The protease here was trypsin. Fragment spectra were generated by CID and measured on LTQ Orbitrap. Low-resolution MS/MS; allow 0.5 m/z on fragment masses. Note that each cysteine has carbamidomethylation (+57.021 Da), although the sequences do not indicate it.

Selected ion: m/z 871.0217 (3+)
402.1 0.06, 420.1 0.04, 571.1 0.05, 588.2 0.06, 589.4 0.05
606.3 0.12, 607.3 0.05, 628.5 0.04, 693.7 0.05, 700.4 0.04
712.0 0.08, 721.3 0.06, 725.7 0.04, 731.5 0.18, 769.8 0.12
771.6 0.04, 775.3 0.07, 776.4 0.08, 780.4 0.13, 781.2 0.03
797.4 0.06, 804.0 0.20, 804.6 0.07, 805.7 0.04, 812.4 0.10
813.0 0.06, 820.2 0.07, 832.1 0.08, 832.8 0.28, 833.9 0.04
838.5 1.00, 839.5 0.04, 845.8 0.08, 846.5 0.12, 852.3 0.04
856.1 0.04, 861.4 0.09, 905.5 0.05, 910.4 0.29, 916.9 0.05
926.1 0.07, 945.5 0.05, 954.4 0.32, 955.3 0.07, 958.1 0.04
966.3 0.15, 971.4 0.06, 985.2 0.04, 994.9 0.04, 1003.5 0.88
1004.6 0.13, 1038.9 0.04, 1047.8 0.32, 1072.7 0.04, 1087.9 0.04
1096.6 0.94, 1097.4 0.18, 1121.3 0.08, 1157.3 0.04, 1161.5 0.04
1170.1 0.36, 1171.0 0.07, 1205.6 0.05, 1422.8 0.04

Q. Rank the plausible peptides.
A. SNAFWGES(ph)DDS(ph)NSEIEAALRPR
Reliability: probable, 95%
Could also be: none

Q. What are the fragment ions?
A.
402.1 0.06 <b4-H2O>, 420.1 0.04 <b4>, 571.1 0.05 <n/a>, 588.2 0.06 <b5-H2O>, 589.4 0.05 <n/a>
606.3 0.12 <b5>, 607.3 0.05 <b5 isotope>, 628.5 0.04 <y11++>, 693.7 0.05 <n/a>, 700.4 0.04 <n/a>
712.0 0.08 <y12++>, 721.3 0.06 <n/a>, 725.7 0.04 <n/a>, 731.5 0.18 <y18+++>, 769.8 0.12 <y13++>
771.6 0.04 <n/a>, 775.3 0.07 <b7-NH3>, 776.4 0.08 <n/a>, 780.4 0.13 <y19+++>, 781.2 0.03 <n/a>
797.4 0.06 <n/a>, 804.0 0.20 <y20+++>, 804.6 0.07 <n/a>, 805.7 0.04 <n/a>, 812.4 0.10 <y7>
813.0 0.06 <n/a>, 820.2 0.07 <n/a>, 832.1 0.08 <n/a>, 832.8 0.28 <n/a>, 833.9 0.04 <n/a>
838.5 1.00 <parent-H3PO4+++>, 839.5 0.04 <n/a>, 845.8 0.08 <n/a>, 846.5 0.12 <n/a>, 852.3 0.04 <n/a>
856.1 0.04 <n/a>, 861.4 0.09 <b8-H3PO4 or y15-H3PO4++>, 905.5 0.05 <n/a>, 910.4 0.29 <y15++>, 916.9 0.05 <n/a>
926.1 0.07 <y16-H3PO4++>, 945.5 0.05 <n/a>, 954.4 0.32 <y17-H3PO4++>, 955.3 0.07 <n/a>, 958.1 0.04 <n/a>
966.3 0.15 <y16-H2O++ or y16-NH3++>, 971.4 0.06 <n/a>, 985.2 0.04 <n/a>, 994.9 0.04 <n/a>, 1003.5 0.88 <y17++>
1004.6 0.13 <n/a>, 1038.9 0.04 <n/a>, 1047.8 0.32 <y18-H3PO4++>, 1072.7 0.04 <n/a>, 1087.9 0.04 <n/a>
1096.6 0.94 <y18++>, 1097.4 0.18 <n/a>, 1121.3 0.08 <n/a>, 1157.3 0.04 <n/a>, 1161.5 0.04 <n/a>
1170.1 0.36 <y19++ or b21-H3PO4++>, 1171.0 0.07 <n/a>, 1205.6 0.05 <y20++>, 1422.8 0.04 <y12>

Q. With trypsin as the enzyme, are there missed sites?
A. Count: 0.